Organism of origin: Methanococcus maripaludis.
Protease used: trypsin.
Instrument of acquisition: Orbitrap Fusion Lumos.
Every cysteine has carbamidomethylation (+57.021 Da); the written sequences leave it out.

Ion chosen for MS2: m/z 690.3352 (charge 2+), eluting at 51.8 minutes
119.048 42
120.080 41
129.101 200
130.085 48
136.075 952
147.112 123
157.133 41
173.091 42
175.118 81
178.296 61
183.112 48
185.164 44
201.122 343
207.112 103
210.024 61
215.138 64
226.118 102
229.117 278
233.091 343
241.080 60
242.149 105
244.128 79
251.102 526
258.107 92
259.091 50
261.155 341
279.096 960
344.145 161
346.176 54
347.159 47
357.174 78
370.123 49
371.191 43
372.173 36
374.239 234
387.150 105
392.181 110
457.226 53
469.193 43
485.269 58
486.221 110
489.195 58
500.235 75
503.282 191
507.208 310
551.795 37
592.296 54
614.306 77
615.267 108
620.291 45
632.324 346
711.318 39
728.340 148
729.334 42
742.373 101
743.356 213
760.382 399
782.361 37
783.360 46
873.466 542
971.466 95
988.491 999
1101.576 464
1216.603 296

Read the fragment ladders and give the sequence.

The precursor appears at m/z 690.3352 with charge 2+; its neutral mass is 1378.656 Da.

y series read C-terminus first; origin at water plus a proton (19.018):
y1 147.112: +128.094 = K
y2 261.155: +114.043 = N
y3 374.239: +113.084 = L/I
y4 503.282: +129.043 = E
y5 632.324: +129.042 = E
y6 760.382: +128.058 = Q
y7 873.466: +113.084 = L/I
y8 988.491: +115.025 = D
y9 1101.576: +113.085 = L/I
y10 1216.603: +115.027 = D
How far from the last y ion to MH+? 163.06 = Y

The b series is read from the N-terminus and starts from a proton (1.007):
b2 279.096: +278.089 = a gap that may be D + Y, or M + M(+15.99) (this step gives no order)
b3 392.181: +113.085 = L/I
b4 507.208: +115.027 = D
b5 620.291: +113.083 = L/I

Result: YDIDLQEELNK, 1378.662 Da (calculated). Telling L from I takes more than these masses.

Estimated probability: 99%
Fragment matches:
ion	m/z
y8+	988.49
b2+	279.10
Imm-Y	136.08
y7+	873.47
a2+	251.10
y9+	1101.58
y6+	760.38
y5+	632.32
internal DI-CO	201.12
y2+	261.16
b4+	507.21
y10+	1216.60
internal DI	229.12
y3+	374.24
y6-NH3+	743.36
y1-H2O+	129.10
y4+	503.28
internal DID	344.15
y1+	147.11
internal DLQE	486.22
b3+	392.18
internal QEE	387.15
internal LQ	242.15
y6-H2O+	742.37
y8-NH3+	971.47
internal QE	258.11
y2-NH3+	244.13
internal DLQ	357.17
internal LQEE	500.24
internal EE-H2O	241.08
b4-H2O+	489.20
y4-H2O+	485.27
a5+	592.30
internal DIDL	457.23
internal EE	259.09
y1-NH3+	130.09
b5+	620.29
internal LQE	371.19
internal EEL	372.17